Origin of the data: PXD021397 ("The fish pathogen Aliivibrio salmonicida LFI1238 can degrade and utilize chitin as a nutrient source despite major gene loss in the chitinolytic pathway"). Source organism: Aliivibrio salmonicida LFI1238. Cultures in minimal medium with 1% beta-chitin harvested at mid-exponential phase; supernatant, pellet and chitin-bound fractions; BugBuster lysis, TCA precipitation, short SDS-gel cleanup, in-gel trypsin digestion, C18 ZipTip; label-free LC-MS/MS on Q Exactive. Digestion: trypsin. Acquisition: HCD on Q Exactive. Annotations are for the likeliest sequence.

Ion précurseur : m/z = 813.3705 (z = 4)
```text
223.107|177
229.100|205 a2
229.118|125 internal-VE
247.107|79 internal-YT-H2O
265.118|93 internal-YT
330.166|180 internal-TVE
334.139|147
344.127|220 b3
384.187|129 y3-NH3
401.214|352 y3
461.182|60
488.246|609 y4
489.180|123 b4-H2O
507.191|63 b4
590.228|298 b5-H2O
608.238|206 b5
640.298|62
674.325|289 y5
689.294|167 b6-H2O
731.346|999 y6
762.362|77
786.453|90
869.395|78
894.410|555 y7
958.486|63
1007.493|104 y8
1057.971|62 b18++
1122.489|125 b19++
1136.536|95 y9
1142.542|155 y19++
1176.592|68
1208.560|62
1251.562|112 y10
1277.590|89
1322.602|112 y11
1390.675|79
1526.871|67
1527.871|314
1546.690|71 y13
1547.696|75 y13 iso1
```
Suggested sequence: C(+39.99)LSYTVEMPFKDHISHADELYGWSPER, 0.70; another sequence or form, 0.30
Measured neutral mass: 3249.453 Da